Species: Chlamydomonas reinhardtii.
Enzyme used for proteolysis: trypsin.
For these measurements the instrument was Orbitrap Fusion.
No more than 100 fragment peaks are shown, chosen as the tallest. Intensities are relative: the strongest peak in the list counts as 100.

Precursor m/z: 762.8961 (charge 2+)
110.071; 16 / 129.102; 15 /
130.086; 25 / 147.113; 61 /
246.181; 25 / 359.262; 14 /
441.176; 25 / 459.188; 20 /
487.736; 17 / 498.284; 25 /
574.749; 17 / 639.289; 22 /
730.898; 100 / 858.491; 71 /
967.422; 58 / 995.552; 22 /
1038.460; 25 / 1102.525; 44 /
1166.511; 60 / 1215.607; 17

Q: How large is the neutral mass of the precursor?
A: Taking the proton mass 1.00728 off the m/z and then multiplying by 2 gives 1523.778 Da.

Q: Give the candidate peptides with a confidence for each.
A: [-17.0265]-QLSM[+15.9949]AHGTAAAQLVK 99%

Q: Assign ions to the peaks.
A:
ion	m/z
y1	147.113
y2	246.181
y3	359.262
y9	858.491
y10	995.552
y10++	498.284
b4	459.188
b10	967.422
b11	1038.460
b12	1166.511
y1-H2O	129.102
y1-NH3	130.086
b4-H2O	441.176
b12-CH4SO	1102.525
b12-H2O++	574.749
b13-CH4SO	1215.607
immonium H	110.071

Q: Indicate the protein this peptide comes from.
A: Guanine nucleotide-binding protein subunit beta-like protein (CHLRE_12g495650v5, A0A2K3D224), residues 595 to 609.

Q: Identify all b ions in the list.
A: b4, b10, b11 and b12.